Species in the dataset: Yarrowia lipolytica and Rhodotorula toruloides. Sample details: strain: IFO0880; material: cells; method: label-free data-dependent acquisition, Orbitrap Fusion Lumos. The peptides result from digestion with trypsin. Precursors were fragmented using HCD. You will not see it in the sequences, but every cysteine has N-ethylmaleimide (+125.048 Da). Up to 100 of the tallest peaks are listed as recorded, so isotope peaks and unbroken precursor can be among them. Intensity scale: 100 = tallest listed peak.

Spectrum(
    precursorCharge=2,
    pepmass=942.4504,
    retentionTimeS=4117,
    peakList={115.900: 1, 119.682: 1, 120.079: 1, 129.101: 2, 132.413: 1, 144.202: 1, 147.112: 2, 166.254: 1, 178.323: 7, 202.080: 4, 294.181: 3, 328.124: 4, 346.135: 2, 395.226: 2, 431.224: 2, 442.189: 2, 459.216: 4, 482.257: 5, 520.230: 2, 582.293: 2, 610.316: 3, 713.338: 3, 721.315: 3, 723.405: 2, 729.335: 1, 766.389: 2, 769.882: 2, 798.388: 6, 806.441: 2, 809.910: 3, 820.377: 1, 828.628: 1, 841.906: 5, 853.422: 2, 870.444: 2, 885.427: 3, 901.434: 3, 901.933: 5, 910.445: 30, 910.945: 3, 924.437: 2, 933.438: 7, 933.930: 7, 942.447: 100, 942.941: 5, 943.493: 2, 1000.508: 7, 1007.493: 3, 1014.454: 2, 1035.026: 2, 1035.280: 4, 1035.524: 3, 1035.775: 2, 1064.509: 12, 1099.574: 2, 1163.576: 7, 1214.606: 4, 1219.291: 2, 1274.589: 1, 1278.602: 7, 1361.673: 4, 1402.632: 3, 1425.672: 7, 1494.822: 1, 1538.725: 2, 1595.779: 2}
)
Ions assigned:
120.08	imm(F)
129.10	y1-H2O
147.11	y1
202.08	b2
294.18	y2
328.12	b4-H2O
346.14	b4
395.23	y3
431.22	a5
442.19	b5-NH3
459.22	b5
482.26	y4
582.29	y10^2+
610.32	y5
713.34	y12^2+
721.32	b7
723.41	y6
766.39	y14-CH4SO^2+
769.88	y13^2+
798.39	y14^2+
809.91	y15-CH4SO^2+
820.38	b8
841.91	y15^2+
853.42	y16-CH4SO^2+
870.44	y7
885.43	y16^2+
910.45	precursor-CH4SO^2+
910.95	precursor-CH4SO^2+ 13C
933.44	precursor-H2O^2+
942.45	precursor^2+
942.94	precursor^2+ 13C
943.49	y8-CH4SO
1000.51	y9-CH4SO
1007.49	y8
1014.45	b10
1064.51	y9
1099.57	y10-CH4SO
1163.58	y10
1214.61	y11-CH4SO
1274.59	b12
1278.60	y11
1361.67	y12-CH4SO
1402.63	b13
1425.67	y12
1595.78	y14
Candidates:
* NSSGLFDVGHM[+15.9949]IQSTFK (prob. 99%)
Molecular formula: C82H126N22O27S
Monoisotopic mass: 1882.8883 Da
Mass error: -1.1 ppm
Intensity explained: 84%
Measured neutral mass: 1882.886 Da
Residues the ladder does not order: none